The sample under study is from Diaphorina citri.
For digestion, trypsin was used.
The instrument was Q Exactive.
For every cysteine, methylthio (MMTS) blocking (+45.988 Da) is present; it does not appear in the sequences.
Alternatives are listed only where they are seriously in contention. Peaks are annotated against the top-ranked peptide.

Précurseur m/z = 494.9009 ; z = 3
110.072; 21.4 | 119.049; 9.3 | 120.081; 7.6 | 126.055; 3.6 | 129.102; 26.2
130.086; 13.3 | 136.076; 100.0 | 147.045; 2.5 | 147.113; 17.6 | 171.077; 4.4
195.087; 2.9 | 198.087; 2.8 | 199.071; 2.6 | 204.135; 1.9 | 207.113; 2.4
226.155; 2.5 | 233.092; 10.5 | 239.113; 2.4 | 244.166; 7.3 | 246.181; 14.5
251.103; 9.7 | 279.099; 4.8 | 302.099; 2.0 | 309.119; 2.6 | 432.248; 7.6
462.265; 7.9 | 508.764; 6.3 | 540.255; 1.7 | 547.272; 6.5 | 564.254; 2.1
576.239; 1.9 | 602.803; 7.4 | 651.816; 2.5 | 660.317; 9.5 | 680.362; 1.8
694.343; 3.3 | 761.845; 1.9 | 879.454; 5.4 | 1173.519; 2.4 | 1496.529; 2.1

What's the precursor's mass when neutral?
Multiplying (m/z − 1.00728) by 3 gives a neutral mass of 1481.681 Da.

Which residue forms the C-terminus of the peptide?
K, that is, lysine.

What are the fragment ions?
y1+ = 147.11, y2+ = 246.18, y4+ = 432.25, y5+ = 547.27, y6+ = 694.34, y8+ = 879.45, y9++ = 508.76, y11++ = 602.80, y12++ = 660.32, b2+ = 279.10, y1-H2O+ = 129.10, y1-NH3+ = 130.09, a2+ = 251.10, int HG = 195.09, int TH = 239.11, int N[Deamidated]GE = 302.10, immonium H = 110.07, immonium F = 120.08, immonium Y = 136.08

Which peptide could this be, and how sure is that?
YDSTHGKFN[Deamidated]GEVK
Certainty: 99%

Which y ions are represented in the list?
y1, y2, y4, y5, y6, y8, y9, y11 and y12.

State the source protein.
Glyceraldehyde-3-phosphate dehydrogenase (LOC103516640, A0A1S4EKC4), residues 46 to 58.

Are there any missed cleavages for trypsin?
Total missed: 1 (after K7).

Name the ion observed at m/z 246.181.
The peak at m/z 246.181 comes from y2+, that is, the last 2 residues (VK), charge 1+.